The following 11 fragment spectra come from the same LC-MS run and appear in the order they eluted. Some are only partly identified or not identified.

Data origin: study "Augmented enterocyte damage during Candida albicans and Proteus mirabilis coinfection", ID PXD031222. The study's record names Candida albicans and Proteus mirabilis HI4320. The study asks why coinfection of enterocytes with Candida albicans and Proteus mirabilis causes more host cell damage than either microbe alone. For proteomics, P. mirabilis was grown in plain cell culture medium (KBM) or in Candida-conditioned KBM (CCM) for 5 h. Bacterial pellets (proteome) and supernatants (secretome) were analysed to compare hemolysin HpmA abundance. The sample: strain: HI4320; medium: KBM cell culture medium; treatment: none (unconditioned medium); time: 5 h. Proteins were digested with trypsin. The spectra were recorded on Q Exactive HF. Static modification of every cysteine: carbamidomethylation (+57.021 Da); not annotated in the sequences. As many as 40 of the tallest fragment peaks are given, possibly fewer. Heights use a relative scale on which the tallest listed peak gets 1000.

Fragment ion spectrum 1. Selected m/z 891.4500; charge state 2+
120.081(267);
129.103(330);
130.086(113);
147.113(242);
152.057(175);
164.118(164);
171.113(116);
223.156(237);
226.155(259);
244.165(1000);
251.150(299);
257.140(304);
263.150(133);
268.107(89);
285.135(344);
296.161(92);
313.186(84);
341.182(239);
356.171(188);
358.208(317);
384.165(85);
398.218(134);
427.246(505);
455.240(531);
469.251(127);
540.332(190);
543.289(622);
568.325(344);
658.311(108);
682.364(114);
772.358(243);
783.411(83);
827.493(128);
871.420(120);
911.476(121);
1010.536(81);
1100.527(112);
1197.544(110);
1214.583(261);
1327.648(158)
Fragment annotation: 147.113: y(1) +K, 244.165: y(2) +P, 358.208: y(3) +N, 543.289: y(5) +GQ, 658.311: y(6) +D, 772.358: y(7) +N, 871.420: y(8) +V, 1100.527: y(10) +TQ, 1214.583: y(11) +N, 1327.648: y(12) +L, 171.113: b(2) +VA, 455.240: b(4) +FH, 568.325: b(5) +L, 682.364: b(6) +N, 783.411: b(7) +T, 911.476: b(8) +Q, 1010.536: b(9) +V, 129.103: y(1)-H2O, 130.086: y(1)-NH3, 226.155: y(2)-H2O, 341.182: y(3)-NH3, 1197.544: y(11)-NH3, 427.246: a(4), 540.332: a(5), 223.156: internal HL-CO, 251.150: internal HL, 257.140: internal FH-CO, 285.135: internal FH, 356.171: internal AFH, 398.218: internal FHL, 120.081: imm. F
Best candidate: VAFHLNTQVNDGQNPK (near certain)
Mods: none | Cleavages seen: 12 of 15 | Protein match: ADP-L-glycero-D-manno-heptose-6-epimerase (hldD, B4F132) | Residues: 184-199 | Cleavage: one end was not made by the enzyme

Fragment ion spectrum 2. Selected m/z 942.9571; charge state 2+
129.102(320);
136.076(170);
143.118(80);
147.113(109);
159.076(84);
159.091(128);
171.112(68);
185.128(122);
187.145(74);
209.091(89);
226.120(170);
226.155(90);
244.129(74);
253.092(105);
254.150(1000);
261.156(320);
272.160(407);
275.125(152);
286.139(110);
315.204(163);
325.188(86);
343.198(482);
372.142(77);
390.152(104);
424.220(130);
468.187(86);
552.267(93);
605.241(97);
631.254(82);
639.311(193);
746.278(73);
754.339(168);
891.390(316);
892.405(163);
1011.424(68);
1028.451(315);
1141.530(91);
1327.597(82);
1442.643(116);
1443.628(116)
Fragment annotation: 147.113: y(1) +K, 261.156: y(2) +N, 424.220: y(3) +Y, 639.311: y(5) +SQ, 754.339: y(6) +D, 891.390: y(7) +H, 1028.451: y(8) +H, 1141.530: y(9) +I, 1327.597: y(10) +W, 1442.643: y(11) +D, 159.076: b(2) +GT, 272.160: b(3) +I, 343.198: b(4) +A, 129.102: y(1)-H2O, 244.129: y(2)-NH3, 1011.424: y(8)-NH3, 254.150: b(3)-H2O, 325.188: b(4)-H2O, 315.204: a(4), 143.118: internal AV-CO, 171.112: internal AV, 185.128: internal IA, 253.092: internal HD, 275.125: internal HH, 286.139: internal AVD, 390.152: internal HHD, 468.187: internal HDSQ, 136.076: imm. Y, 159.091: imm. W
Best candidate: GTIAVDWIHHDSQYNK via the M+1 peak (near certain)
Mods: none | Cleavages seen: 13 of 15 | Protein match: LPS-assembly protein LptD (imp, B4F2H9) | Residues: 280-295

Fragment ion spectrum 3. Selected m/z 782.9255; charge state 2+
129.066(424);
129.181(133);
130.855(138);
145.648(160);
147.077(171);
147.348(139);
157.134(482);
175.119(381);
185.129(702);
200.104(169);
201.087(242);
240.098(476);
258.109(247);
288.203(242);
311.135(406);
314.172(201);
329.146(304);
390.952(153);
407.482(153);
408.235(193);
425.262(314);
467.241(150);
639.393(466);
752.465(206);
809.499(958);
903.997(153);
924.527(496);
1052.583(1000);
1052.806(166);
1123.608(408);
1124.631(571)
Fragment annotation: 175.119: y(1) +R, 288.203: y(2) +L, 425.262: y(3) +H, 639.393: y(5) +TI, 809.499: y(7) +GI, 924.527: y(8) +D, 1052.583: y(10) +GA, 185.129: b(2) +IA, 314.172: b(3) +E, 408.235: y(3)-NH3, 157.134: a(2), 129.066: internal AG, 200.104: internal QA, 201.087: internal AE, 240.098: internal EQ-H2O, 258.109: internal EQ, 311.135: internal AEQ-H2O, 329.146: internal AEQ
Best candidate: IAEQAGADGITIHLR (near certain)
Mods: none | Cleavages seen: 9 of 14 | Protein match: Pyridoxine 5'-phosphate synthase (pdxJ, B4F044) | Residues: 33-47 | Cleavage: one end was not made by the enzyme

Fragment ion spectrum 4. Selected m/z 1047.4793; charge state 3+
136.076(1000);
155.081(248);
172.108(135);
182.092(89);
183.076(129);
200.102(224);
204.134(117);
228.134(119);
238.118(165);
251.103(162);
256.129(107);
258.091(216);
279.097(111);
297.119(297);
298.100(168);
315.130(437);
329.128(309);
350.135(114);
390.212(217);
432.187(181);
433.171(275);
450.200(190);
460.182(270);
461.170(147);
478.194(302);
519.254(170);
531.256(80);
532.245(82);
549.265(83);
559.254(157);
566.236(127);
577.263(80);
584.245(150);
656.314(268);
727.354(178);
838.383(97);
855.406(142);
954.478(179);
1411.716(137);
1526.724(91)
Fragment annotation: 204.134: y(2) +GK, 390.212: y(3) +W, 519.254: y(4) +E, 656.314: y(5) +H, 727.354: y(6) +A, 855.406: y(7) +Q, 954.478: y(8) +V, 1411.716: y(12), 1526.724: y(13) +N[+0.9840], 200.102: b(2) +QA, 315.130: b(3) +D, 478.194: b(4) +Y, 577.263: b(5) +V, 838.383: y(7)-NH3, 182.092: b(2)-H2O, 183.076: b(2)-NH3, 297.119: b(3)-H2O, 298.100: b(3)-NH3, 460.182: b(4)-H2O, 461.170: b(4)-NH3, 559.254: b(5)-H2O, 172.108: a(2), 450.200: a(4), 549.265: a(5), 155.081: internal PG, 228.134: internal VQ, 238.118: internal PGT-H2O, 251.103: internal DY-CO, 256.129: internal PGT, 258.091: internal PC, 279.097: internal DY, 329.128: internal PCA, 350.135: internal ADY, 584.245: internal PGTPCA, 136.076: imm. Y
Best candidate: QADYVPGTPCAPDNQN[+0.9840]GTWIVQAHEWGK (very likely)
Mods: deamidation on N16 | Cleavages seen: 13 of 27 | Protein match: Protein UshA [includes: UDP-sugar hydrolase and 5'-nucleotidase] (ushA, B4F1P5) | Residues: 268-295

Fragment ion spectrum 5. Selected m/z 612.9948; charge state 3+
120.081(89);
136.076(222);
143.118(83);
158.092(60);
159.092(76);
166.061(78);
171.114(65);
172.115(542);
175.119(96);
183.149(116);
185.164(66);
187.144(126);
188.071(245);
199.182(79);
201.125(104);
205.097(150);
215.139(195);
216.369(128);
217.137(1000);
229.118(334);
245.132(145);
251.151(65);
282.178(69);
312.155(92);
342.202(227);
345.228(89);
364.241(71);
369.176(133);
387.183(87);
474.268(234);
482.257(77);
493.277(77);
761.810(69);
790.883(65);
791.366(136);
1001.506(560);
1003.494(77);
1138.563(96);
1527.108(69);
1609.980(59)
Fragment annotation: 175.119: y(1) +R, 345.228: y(3) +GL, 474.268: y(4) +E, 791.366: y(7) +AMD, 1001.506: y(9) +PI, 1138.563: y(10) +H, 245.132: b(2) +MI, 158.092: y(1)-NH3, 387.183: y(7)-H2O^2+, 217.137: a(2), 342.202: internal IVE, 493.277: internal ELIH
Best candidate: MIVELIHPIAMDEGLR (very likely)
Mods: none | Cleavages seen: 7 of 15 | Protein match: Elongation factor Tu (tufB, B4F1I0) | Residues: 359-374 | Cleavage: one end was not made by the enzyme

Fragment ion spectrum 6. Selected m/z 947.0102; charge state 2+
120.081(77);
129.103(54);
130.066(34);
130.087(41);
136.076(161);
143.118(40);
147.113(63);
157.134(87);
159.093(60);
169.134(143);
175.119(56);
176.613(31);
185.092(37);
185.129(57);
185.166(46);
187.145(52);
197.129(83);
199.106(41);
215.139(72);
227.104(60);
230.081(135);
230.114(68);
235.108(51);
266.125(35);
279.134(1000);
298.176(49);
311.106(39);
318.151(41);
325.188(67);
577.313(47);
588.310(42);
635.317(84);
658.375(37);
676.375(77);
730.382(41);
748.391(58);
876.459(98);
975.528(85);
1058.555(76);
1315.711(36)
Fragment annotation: 279.134: y(2) +PY, 185.129: b(2) +AI, 635.317: b(6), 876.459: b(8) +LQ, 975.528: b(9) +V, 730.382: b(7)-H2O, 1058.555: b(10)-H2O, 157.134: a(2), 169.134: internal PV-CO, 187.145: internal TL-CO, 197.129: internal PV, 215.139: internal TL, 230.114: internal TQ, 325.188: internal QPV, 577.313: internal PHTLQ, 676.375: internal PHTLQV, 136.076: imm. Y
Best candidate: AIDPHTLQVTLTQPVPY (very likely)
Mods: none | Cleavages seen: 5 of 16 | Protein match: Oligopeptide ABC transporter, oligopeptide-binding protein (oppA2, B4EXB1) | Residues: 166-182 | Cleavage: one end was not made by the enzyme

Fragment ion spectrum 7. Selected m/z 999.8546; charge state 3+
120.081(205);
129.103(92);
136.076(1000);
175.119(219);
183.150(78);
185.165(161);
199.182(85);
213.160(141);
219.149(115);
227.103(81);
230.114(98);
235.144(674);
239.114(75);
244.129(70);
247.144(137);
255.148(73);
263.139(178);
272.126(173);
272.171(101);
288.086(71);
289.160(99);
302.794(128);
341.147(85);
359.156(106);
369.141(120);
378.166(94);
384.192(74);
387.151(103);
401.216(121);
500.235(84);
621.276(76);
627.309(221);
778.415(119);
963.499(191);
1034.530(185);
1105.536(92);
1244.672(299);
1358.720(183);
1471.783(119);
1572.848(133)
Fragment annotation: 175.119: y(1) +R, 778.415: y(7), 963.499: y(9) +GQ, 1034.530: y(10) +A, 1244.672: y(12) +PL, 1358.720: y(13) +N, 1471.783: y(14) +I, 1572.848: y(15) +T, 263.139: b(2) +YV, 378.166: b(3) +D, 235.144: a(2), 185.165: internal VI-CO, 213.160: internal VI, 239.114: internal HT, 272.126: internal N[+0.9840]GV, 387.151: internal VDN[+0.9840]G, 136.076: imm. Y
Best candidate: YVDN[+0.9840]GVILVGDAAHTINPLAGQGVNLGYR (very likely); else YVDNGVILVGDAAHTINPLAGQGVNLGYR via the M+1 peak (long shot)
Deamidation and a 13C precursor both add about 1 Da.
Mods: deamidation on N4 | Cleavages seen: 10 of 28 | Protein match: 2-octaprenyl-3-methyl-6-methoxy-1,4-benzoquinol hydroxylase (ubiF, B4EV29) | Residues: 280-308

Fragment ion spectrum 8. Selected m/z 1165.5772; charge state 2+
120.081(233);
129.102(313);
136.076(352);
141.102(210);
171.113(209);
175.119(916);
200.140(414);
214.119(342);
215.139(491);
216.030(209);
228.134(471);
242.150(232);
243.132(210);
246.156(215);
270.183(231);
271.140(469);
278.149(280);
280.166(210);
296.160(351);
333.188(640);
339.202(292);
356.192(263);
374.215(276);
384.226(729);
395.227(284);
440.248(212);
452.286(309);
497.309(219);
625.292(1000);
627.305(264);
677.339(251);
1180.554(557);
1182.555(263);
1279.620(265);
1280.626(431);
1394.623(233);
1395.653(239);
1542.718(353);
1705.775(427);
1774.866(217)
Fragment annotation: 175.119: y(1) +R, 333.188: y(3) +GT, 625.292: y(5) +YE, 1180.554: y(12), 1279.620: y(13) +V, 171.113: b(2) +LG, 270.183: b(3) +V, 384.226: b(4) +N, 497.309: b(5) +I, 214.119: internal VGG, 228.134: internal GGL, 271.140: internal GVN, 356.192: internal NIQ, 120.081: imm. F, 136.076: imm. Y, 1280.626: y(13) 13C
Best candidate: LGVNIQYFDVGGGLGVDYEGTR via the M+1 peak (very likely)
Mods: none | Cleavages seen: 9 of 21 | Protein match: Biosynthetic arginine decarboxylase (speA, B4F1A4) | Residues: 276-297

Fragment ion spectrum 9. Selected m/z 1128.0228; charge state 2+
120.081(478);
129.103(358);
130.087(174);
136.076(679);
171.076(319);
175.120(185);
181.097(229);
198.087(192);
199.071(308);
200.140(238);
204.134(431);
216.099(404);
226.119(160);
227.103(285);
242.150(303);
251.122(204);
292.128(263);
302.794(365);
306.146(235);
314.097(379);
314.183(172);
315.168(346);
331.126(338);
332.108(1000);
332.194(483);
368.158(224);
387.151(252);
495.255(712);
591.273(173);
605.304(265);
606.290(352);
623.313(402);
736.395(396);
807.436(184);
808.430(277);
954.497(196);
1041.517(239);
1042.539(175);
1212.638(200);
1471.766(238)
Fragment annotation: 204.134: y(2) +GK, 332.194: y(3) +Q, 495.255: y(4) +Y, 623.313: y(5) +Q, 736.395: y(6) +L, 807.436: y(7) +A, 954.497: y(8) +F, 332.108: b(3) +N[+0.9840]TD, 129.103: y(1)-H2O, 130.087: y(1)-NH3, 314.183: y(3)-H2O, 315.168: y(3)-NH3, 606.290: y(5)-NH3, 199.071: b(2)-H2O, 314.097: b(3)-H2O, 242.150: internal LQ, 292.128: internal QY, 306.146: internal SFA, 368.158: internal FGY, 120.081: imm. F, 136.076: imm. Y
Best candidate: N[+0.9840]TDMFGYVDGLSFALQYQGK (toss-up)

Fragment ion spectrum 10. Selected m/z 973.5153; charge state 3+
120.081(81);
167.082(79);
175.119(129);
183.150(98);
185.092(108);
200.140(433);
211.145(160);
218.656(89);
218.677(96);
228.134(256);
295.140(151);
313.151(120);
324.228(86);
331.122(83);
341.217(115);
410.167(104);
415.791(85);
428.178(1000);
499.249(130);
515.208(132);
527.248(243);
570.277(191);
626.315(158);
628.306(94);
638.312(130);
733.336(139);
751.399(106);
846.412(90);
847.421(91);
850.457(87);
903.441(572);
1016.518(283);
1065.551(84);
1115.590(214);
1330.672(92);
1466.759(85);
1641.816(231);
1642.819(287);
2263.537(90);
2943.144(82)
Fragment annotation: 175.119: y(1) +R, 570.277: y(4) +YMT, 733.336: y(5) +Y, 846.412: y(6) +L, 903.441: y(7) +G, 1016.518: y(8) +L, 1115.590: y(9) +V, 1641.816: y(14), 228.134: b(2) +NI, 341.217: b(3) +L, 1065.551: b(11), 200.140: a(2), 295.140: internal PSQ-H2O, 313.151: internal PSQ, 324.228: internal PII, 331.122: internal SQD, 428.178: internal PSQD, 527.248: internal PSQDV, 626.315: internal PSQDVV, 847.421: y(6) 13C, 1642.819: y(14) 13C
Best candidate: NILSPASGDPIIVPSQDVVLGLYYMTR (very likely)
Mods: none | Cleavages seen: 11 of 26 | Protein match: DNA-directed RNA polymerase subunit beta' (rpoC, B4EYU8) | Residues: 489-515 | Cleavage: one end was not made by the enzyme

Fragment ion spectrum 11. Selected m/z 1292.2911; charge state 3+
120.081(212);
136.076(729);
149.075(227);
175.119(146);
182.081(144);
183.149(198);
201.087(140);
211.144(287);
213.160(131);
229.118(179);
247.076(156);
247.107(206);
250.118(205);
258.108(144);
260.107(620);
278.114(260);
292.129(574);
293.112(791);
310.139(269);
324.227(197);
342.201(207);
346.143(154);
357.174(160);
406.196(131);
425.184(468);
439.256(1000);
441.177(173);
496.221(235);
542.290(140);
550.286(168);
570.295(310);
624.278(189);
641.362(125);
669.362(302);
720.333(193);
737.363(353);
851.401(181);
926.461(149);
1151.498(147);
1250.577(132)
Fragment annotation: 182.081: y(1) +Y, 310.139: y(2) +Q, 441.177: y(3) +M, 278.114: b(2) +NY, 425.184: b(3) +F, 496.221: b(4) +A, 624.278: b(5) +Q, 737.363: b(6) +L, 851.401: b(7) +N, 1151.498: b(10) +GQD, 1250.577: b(11) +V, 292.129: y(2)-H2O, 293.112: y(2)-NH3, 260.107: b(2)-H2O, 720.333: b(6)-NH3, 250.118: a(2), 183.149: internal PL-CO, 201.087: internal AE, 211.144: internal PL, 213.160: internal LV, 229.118: internal DL, 247.076: internal DM, 258.108: internal EQ, 324.227: internal PLL, 342.201: internal ELV, 346.143: internal DMV, 357.174: internal VEQ, 406.196: internal LYE, 439.256: internal PLLD, 570.295: internal PLLDM, 669.362: internal PLLDMV, 120.081: imm. F, 136.076: imm. Y
Best candidate: NYFAQLNGQDVNDLYELVLAEVEQPLLDMVMQY (very likely)
Mods: none | Cleavages seen: 11 of 32 | Protein match: DNA-binding protein Fis (fis, B4EX21) | Residues: 37-69 | Cleavage: one end was not made by the enzyme